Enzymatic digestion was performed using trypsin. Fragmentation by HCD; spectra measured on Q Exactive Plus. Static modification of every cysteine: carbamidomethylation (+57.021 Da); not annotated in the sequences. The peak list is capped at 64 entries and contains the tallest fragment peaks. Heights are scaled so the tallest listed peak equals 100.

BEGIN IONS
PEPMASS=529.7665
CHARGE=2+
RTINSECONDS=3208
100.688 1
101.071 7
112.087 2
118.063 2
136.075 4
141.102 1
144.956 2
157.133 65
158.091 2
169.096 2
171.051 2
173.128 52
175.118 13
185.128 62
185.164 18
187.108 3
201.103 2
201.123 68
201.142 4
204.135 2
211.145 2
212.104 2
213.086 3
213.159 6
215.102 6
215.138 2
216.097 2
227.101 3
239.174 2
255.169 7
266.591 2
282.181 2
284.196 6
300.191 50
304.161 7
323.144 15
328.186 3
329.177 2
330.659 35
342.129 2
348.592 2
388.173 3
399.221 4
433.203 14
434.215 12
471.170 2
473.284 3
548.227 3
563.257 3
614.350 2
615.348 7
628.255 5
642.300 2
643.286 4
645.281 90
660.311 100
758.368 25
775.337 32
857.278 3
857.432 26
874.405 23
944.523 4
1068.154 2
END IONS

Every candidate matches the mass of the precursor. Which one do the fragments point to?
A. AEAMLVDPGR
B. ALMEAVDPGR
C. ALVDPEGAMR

ALVDPEGAMR, option C. Matched b and y ions stand at 1 for A, 3 for B and 11 for C.

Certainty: 0.99
Peak annotations: [(112.09, "R-NH3 immonium"), (157.13, "a2"), (158.09, "y1-NH3"), (175.12, "y1"), (185.13, "b2"), (185.16, "internal LV-CO"), (187.11, "internal VD-CO"), (213.09, "internal DP"), (213.16, "internal LV"), (215.10, "internal VD"), (227.10, "internal PE"), (284.20, "b3"), (328.19, "internal LVD"), (330.66, "y6^2+"), (342.13, "internal DPE"), (388.17, "y7^2+"), (399.22, "b4"), (434.22, "y4"), (563.26, "y5"), (642.30, "y6-H2O"), (643.29, "y6-NH3"), (660.31, "y6"), (775.34, "y7"), (874.41, "y8")]
Another precursor seems to contribute: SLVIPDEER, charge 2, m/z 529.28; its peaks: b2 201.12, b3 300.19, y2 304.16, y3 433.20, y4 548.23, y5 645.28, y6 758.37, y7 857.43